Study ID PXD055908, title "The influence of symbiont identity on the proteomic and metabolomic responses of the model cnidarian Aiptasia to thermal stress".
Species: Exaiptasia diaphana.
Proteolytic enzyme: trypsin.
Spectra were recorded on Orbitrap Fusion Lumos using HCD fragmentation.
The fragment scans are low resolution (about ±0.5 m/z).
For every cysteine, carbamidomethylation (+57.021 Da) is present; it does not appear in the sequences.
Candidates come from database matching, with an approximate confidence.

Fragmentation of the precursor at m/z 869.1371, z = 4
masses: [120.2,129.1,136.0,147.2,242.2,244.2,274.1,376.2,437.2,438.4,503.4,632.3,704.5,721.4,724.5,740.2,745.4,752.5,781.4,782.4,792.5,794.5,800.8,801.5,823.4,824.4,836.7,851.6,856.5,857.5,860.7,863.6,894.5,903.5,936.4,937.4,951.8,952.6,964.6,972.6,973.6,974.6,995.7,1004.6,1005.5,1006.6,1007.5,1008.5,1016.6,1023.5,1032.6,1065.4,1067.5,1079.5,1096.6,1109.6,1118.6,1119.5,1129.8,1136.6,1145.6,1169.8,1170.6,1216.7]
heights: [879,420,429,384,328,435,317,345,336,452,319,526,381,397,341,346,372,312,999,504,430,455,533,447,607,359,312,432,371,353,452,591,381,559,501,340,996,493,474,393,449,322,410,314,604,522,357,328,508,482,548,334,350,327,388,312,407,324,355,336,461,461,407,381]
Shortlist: {"(pyro)-QTSHPM(ox)AAISIFCEGDEPQDFKDAFVDFGSK": "fairly confident"}
Modifications: cyclisation to pyroglutamate on the N-terminus and oxidation on M6
Elemental formula: C153H221N37O52S2
Precursor mass error: -1.0 ppm
Cleavages seen: 8 of 30
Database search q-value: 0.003
Protein: Gelsolin-like domain-containing protein (A0A913XSL7)
Location: 104-134
Species: Exaiptasia diaphana
Observed mass: 3472.519 Da
Order not fixed by the main ion series: Q1-H4, P5-A8, F12-E14, G15-D27, F28-S30
Explained peaks:
ion	m/z
Imm-F	120.2
y1	147.2
b4	437.2
y4	438.4
b7 or y13++	752.5
b8	823.4
b8 isotope	824.4
b9	936.4
y17++	951.8
b10	1023.5
b11	1136.6
y20++	1169.8